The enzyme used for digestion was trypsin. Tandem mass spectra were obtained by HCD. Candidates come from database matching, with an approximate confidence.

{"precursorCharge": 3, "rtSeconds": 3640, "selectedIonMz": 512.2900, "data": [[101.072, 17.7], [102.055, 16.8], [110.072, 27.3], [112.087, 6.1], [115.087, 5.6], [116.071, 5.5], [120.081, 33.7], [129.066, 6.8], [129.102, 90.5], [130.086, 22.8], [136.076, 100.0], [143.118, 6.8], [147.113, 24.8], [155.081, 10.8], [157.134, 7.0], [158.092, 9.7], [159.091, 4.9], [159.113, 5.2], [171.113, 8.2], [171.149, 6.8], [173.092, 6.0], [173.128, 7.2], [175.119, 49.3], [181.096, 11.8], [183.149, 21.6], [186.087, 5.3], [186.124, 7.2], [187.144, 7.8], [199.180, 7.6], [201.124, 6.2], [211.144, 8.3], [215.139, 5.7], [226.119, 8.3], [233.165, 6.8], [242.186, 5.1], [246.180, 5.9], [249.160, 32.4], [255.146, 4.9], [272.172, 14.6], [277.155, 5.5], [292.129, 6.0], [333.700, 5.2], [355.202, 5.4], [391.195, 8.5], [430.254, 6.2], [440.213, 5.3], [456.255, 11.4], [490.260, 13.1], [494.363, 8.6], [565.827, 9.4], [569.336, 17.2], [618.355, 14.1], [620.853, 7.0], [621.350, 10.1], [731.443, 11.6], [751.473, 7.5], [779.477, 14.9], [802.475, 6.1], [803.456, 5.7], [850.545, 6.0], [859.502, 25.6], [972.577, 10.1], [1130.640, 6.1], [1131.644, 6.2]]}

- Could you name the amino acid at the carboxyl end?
  R, that is, arginine.

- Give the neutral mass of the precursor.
  A neutral mass of 1533.848 Da follows from (m/z − 1.00728) × 3.

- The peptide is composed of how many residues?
  Its length is 14 residues.

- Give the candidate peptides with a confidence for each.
  IYQGTLGAIKVTDR
Estimated confidence: 99%

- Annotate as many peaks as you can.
  Imm-Q	101.072
Imm-R-NH3	112.087
Imm-Y	136.076
y1-NH3	158.092
y1	175.119
a2	249.160
b2	277.155
y3	391.195
y8^2+	430.254
y4	490.260
y11^2+	565.827
y5	618.355
y12-H2O^2+	620.853
y12-NH3^2+	621.350
y6	731.443
y7	802.475
y8	859.502
y9	972.577
y11	1130.640
y11 M+1	1131.644

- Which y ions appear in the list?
  y1, y3, y4, y5, y6, y7, y8, y9 and y11.

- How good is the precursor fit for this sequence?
  The error is -2.2 ppm relative to the theoretical m/z of 512.2911.